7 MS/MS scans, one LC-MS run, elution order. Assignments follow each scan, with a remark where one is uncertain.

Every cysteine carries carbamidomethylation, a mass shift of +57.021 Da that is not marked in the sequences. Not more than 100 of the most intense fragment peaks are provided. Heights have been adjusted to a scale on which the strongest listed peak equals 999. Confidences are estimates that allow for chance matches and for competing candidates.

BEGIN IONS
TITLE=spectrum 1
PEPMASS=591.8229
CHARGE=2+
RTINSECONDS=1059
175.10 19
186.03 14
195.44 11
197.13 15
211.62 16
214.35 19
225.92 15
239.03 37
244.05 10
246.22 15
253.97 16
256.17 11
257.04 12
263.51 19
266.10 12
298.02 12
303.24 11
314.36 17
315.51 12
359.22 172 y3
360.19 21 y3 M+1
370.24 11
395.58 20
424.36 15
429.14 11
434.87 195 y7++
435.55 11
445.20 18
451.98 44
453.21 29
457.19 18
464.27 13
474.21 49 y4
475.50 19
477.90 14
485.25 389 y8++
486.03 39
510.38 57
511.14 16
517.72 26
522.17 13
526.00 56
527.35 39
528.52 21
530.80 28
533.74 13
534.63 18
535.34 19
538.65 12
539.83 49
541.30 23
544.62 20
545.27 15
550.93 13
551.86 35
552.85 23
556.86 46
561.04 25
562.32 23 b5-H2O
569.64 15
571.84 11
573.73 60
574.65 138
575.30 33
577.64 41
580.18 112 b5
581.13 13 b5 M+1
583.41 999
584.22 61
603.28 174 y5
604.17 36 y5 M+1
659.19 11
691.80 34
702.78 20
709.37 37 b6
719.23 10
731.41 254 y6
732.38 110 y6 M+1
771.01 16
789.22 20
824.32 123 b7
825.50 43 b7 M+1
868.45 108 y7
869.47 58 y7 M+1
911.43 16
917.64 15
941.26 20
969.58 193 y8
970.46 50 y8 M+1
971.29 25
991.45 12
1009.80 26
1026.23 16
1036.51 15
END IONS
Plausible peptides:
  NVTHKEDALR (0.85)
  NVTHKEDAIR (0.15)
Calculated monoisotopic mass: 1181.6153 Da; Matched intensity: 44%; Residues whose order the peaks leave open: N1-V2, A8-R10

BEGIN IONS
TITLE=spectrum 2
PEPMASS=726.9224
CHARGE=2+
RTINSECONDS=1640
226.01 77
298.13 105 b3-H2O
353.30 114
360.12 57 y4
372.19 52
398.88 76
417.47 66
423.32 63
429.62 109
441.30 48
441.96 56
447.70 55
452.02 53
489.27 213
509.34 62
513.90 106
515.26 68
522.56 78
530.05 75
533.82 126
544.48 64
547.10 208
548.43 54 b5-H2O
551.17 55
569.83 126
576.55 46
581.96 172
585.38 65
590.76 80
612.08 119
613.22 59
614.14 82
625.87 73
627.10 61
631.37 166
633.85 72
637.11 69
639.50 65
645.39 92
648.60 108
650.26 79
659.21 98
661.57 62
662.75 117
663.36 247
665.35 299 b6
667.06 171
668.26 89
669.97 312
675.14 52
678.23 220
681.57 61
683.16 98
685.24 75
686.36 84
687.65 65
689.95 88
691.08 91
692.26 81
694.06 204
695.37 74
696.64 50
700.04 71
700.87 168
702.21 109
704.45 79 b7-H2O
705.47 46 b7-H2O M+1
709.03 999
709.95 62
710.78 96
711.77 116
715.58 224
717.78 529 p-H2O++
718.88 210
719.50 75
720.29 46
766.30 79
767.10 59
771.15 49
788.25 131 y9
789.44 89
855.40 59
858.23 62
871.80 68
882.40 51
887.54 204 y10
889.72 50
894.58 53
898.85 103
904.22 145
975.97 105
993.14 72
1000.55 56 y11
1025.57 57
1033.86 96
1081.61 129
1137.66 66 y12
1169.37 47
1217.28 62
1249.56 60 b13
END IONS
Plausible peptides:
  TTIHLVGGEKGGVGK (0.99)
Calculated monoisotopic mass: 1451.8096 Da; Matched intensity: 15%; Residues whose order the peaks leave open: T1-I3, G7-G11, G12-V13, G14-K15

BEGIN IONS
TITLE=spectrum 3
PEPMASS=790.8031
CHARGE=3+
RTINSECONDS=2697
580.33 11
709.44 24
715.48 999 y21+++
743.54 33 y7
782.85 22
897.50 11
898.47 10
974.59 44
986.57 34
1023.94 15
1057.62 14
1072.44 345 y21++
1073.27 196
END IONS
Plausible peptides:
  NIPVGSTIHAIELKPGKGAQIAR (0.60)

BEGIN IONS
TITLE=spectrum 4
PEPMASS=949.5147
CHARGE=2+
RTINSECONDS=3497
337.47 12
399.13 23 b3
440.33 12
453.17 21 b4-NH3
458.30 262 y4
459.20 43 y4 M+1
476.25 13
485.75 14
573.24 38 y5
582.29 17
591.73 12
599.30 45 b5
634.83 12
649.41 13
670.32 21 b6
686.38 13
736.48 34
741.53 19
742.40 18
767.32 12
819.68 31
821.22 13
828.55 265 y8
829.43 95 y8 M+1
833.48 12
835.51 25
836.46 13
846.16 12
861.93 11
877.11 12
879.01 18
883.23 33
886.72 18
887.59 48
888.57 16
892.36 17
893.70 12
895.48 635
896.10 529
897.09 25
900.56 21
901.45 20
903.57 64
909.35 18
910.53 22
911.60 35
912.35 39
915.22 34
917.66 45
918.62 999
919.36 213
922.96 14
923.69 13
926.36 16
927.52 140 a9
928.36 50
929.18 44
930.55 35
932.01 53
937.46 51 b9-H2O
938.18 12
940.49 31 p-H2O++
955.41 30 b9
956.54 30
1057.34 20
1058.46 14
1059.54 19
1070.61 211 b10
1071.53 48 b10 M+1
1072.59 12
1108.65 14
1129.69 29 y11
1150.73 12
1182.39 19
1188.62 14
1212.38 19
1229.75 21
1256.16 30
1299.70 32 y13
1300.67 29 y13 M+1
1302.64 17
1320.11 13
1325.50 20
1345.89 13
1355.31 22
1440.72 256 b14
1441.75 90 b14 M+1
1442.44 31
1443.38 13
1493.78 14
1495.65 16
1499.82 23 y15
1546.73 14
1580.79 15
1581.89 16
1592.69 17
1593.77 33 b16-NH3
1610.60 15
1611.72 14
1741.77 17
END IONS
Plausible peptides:
  IERAEAVADDAALDGLIR (0.99)
Calculated monoisotopic mass: 1896.9905 Da; Matched intensity: 32%; Residues whose order the peaks leave open: I1-R3, A4-E5, A8-D9, A11-L13, G15-R18

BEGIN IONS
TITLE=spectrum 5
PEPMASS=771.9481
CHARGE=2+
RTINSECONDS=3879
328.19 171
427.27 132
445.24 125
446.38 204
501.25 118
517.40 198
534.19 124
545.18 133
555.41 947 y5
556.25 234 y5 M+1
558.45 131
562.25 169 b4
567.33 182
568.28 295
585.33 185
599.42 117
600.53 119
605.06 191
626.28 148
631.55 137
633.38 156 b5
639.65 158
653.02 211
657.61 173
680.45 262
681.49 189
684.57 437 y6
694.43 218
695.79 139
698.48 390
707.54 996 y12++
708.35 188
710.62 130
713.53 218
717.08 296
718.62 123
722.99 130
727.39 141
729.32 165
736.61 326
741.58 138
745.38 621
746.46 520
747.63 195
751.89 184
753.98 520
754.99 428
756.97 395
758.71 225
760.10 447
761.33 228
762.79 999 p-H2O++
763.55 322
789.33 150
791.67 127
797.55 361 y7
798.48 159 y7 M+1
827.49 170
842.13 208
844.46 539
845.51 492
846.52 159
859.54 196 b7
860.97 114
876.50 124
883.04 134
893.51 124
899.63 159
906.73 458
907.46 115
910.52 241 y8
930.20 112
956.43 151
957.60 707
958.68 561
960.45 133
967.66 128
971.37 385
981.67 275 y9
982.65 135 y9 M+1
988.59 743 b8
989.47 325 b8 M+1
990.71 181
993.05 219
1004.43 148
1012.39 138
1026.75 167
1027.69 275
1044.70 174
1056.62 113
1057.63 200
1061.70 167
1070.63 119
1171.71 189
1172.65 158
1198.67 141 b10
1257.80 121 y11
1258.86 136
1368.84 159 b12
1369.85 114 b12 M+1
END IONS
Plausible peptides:
  ERFEALIEPLVAR (0.99)
Calculated monoisotopic mass: 1541.8566 Da; Matched intensity: 28%; Residues whose order the peaks leave open: F3-E4, P9-L10, V11-A12

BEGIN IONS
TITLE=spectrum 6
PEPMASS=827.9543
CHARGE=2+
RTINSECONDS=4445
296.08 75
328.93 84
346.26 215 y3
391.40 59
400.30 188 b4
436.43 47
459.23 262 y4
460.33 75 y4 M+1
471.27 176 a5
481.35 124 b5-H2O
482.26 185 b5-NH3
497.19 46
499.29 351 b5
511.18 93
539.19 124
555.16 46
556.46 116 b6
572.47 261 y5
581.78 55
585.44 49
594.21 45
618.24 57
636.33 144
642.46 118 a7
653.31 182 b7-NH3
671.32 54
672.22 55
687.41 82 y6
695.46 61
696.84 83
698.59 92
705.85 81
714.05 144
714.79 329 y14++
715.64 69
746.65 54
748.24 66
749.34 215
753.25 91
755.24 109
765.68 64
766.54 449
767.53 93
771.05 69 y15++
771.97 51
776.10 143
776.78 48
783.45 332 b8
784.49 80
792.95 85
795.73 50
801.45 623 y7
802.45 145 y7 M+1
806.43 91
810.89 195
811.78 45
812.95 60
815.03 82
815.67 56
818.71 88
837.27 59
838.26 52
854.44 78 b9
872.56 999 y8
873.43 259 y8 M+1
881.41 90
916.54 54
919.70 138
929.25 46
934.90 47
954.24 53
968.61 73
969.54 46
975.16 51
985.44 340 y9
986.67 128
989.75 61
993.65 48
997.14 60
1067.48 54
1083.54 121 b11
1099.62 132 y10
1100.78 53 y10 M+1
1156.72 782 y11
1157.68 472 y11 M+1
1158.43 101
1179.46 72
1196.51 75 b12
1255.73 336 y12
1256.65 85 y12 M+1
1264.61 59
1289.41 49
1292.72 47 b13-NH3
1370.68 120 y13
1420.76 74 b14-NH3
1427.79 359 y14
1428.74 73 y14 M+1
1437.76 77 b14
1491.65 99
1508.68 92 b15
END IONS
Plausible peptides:
  NIGDVGNLANDLLQAK (0.99)
Calculated monoisotopic mass: 1653.8686 Da; Matched intensity: 62%; Residues whose order the peaks leave open: none

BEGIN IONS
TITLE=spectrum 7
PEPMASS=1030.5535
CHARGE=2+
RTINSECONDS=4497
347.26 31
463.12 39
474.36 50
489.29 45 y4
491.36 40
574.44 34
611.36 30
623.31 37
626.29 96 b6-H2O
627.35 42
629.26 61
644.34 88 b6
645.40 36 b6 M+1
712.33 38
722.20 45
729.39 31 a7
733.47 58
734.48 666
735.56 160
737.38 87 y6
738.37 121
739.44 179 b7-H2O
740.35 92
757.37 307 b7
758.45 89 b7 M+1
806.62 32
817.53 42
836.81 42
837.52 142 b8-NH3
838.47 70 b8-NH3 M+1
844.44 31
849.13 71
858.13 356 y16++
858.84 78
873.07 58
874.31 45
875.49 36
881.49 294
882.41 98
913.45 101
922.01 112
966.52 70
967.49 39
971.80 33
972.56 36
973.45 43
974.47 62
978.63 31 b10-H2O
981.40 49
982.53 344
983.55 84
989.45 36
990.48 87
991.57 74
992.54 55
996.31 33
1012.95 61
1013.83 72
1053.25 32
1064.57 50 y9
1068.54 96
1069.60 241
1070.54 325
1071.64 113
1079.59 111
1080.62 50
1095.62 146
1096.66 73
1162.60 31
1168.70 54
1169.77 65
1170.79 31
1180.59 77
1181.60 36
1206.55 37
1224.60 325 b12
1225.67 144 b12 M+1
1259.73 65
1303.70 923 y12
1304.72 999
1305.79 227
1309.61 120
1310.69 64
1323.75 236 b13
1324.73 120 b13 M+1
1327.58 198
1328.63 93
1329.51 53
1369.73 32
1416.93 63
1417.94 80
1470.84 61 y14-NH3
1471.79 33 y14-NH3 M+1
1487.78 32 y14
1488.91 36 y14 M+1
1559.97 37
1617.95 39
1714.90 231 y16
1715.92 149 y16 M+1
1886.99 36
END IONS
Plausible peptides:
  ETDVQAIPAADLVTFLSNR (0.99)
Calculated monoisotopic mass: 2059.0586 Da; Matched intensity: 35%; Residues whose order the peaks leave open: E1-D3, V4-Q5, P8-A10, D11-L12, T14-F15, L16-R19

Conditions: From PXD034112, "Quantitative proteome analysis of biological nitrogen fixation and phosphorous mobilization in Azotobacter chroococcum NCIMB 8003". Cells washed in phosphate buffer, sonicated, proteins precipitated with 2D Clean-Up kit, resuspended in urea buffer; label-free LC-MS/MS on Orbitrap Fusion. Experimental condition: organism: Azotobacter chroococcum; strain: NCIMB 8003; material: cells. Peptides were produced with trypsin as the protease. Spectra were acquired by CID fragmentation; the instrument was Orbitrap Fusion. Expect fragment mass errors of up to 0.5 m/z.